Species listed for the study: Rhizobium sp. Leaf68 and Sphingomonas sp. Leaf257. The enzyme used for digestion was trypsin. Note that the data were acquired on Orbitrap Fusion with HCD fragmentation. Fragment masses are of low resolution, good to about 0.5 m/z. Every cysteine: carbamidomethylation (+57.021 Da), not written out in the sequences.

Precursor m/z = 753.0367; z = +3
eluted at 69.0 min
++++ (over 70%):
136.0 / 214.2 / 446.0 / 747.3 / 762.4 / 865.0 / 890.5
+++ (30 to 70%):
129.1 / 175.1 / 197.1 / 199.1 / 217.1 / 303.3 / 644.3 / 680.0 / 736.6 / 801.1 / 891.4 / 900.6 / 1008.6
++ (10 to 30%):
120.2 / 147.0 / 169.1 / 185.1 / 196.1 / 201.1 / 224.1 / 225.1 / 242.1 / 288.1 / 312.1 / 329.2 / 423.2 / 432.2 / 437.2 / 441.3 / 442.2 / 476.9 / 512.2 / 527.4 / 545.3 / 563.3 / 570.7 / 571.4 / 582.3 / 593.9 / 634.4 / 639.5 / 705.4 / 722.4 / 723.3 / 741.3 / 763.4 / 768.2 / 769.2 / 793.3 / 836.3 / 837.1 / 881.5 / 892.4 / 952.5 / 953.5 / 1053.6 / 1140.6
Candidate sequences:
- QLSEAGAELAFSYQGAAMEKR | near certain, 99%
Modified residues: none; Elemental formula: C97H153N27O33S; Monoisotopic mass: 2256.0845 Da; Precursor error: +1.7 ppm; Matched intensity: 73%; Bonds covered: 19 of 20; Neutral mass: 2256.088 Da
Annotated peaks:
imm(F)	120.2
imm(Y)	136.0
y1	175.1
a2	214.2
b2-H2O	224.1
b2	242.1
y2	303.3
b3-NH3	312.1
b3	329.2
y3	432.2
b4-NH3	441.3
y8(2+)	446.0
b10-H2O(2+)	476.9
b5-NH3	512.2
y9(2+)	527.4
y4-H2O	545.3
y4	563.3
y10(2+)	570.7
b12-H2O(2+)	593.9
y5	634.4
y11(2+)	644.3
y12(2+)	680.0
y6	705.4
y13(2+)	736.6
p-H2O(3+)	747.3
y7	762.4
y7 M+1	763.4
y14(2+)	801.1
y15(2+)	836.3
y16(2+)	865.0
b9-H2O	881.5
y8	890.5
y8 M+1	891.4
y17(2+)	900.6
b10-H2O	952.5
b10-H2O M+1	953.5
y19(2+)	1008.6
y9	1053.6
y10	1140.6